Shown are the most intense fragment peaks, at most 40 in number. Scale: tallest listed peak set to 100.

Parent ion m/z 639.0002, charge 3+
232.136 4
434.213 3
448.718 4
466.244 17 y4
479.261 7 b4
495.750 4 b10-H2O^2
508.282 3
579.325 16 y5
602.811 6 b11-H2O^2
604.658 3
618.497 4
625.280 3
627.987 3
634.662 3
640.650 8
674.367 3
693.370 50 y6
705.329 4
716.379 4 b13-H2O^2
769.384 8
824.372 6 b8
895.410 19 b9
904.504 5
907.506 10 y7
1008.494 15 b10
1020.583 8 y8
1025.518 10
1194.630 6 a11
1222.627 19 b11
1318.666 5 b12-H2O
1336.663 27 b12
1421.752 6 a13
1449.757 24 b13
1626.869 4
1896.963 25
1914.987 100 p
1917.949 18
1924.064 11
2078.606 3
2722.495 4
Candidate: EVHLGAC(cam)GALK(hib)NISFGR [90%]
Molecular formula: C83H135N25O25S; Theoretical neutral mass: 1913.9782 Da; Intensity explained: 72%; Bonds covered: 7 of 16; Residues whose order the peaks leave open: E1-L4, G5-G8, S14-R17

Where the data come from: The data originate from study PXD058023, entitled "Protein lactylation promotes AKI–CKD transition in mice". Organism of origin: Mus musculus. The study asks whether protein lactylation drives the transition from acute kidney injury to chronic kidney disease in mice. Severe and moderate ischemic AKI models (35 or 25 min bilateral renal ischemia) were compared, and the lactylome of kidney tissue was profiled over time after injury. Experimental condition: material: kidney. The protein sample was treated with trypsin for digestion. These spectra were measured on timsTOF Pro. Where isotope peaks gave a fragment's charge, it was converted to its singly charged m/z.